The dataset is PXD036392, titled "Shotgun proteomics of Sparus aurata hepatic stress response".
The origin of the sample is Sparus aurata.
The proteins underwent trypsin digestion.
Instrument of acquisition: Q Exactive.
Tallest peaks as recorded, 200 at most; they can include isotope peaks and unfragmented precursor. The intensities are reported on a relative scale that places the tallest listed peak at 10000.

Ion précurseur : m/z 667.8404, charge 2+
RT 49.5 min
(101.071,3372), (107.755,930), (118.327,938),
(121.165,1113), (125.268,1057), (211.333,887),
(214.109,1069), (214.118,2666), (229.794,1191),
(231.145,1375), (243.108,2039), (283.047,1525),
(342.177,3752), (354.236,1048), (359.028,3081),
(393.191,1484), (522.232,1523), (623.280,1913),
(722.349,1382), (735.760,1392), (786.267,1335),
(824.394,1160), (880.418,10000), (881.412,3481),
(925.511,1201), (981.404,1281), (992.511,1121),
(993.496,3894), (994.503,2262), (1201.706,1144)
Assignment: VNQIGTVTESMR
Estimated probability: 0.99
Explained intensity: 57% | Backbone bonds with an ion: 7 of 11 | Taxon: Sparus aurata | Precursor neutral mass: 1333.666 Da | Residues whose order the peaks leave open: V1-N2, G5-T6, S10-R12
Labelled peaks: 393.19 (y3) | 522.23 (y4) | 623.28 (y5) | 722.35 (y6) | 880.42 (y8) | 993.50 (y9) | 214.12 (b2) | 342.18 (b3) | 243.11 (int(NQ)) | 101.07 (Imm-Q) | 994.50 (y9 13C)